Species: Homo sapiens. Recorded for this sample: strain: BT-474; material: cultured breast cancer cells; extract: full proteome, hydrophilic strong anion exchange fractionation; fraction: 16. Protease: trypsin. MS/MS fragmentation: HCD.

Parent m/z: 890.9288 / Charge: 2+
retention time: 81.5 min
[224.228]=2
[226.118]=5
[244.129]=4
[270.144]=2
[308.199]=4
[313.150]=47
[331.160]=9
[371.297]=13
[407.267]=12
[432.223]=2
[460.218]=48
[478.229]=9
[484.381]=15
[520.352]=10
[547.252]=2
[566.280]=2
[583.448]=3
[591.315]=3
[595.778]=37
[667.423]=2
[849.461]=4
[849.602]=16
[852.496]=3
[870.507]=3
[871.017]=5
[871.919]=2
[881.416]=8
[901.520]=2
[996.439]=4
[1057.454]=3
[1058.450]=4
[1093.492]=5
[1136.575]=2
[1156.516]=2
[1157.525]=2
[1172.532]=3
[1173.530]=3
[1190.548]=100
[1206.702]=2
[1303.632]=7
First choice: [+43.0058]-SISFIPPDGEFELMR
Confidence in the match: near certain
Mass error: -4.0 ppm; Share of listed intensity explained: 72%; From protein: AP-2 complex subunit mu (AP2M1, Q96CW1); Neutral mass: 1779.843 Da; Stretches of unproven order: S1-I2, G9-R15
Marked peaks:
881.416	y7
996.439	y8
1093.492	y9
547.252	y9^2+
1190.548	y10
595.778	y10^2+
1303.632	y11
244.129	b2
331.160	b3
478.229	b4
591.315	b5
1172.532	y10-H2O
1173.530	y10-NH3
226.118	b2-H2O
313.150	b3-H2O
460.218	b4-H2O
308.199	internal IPP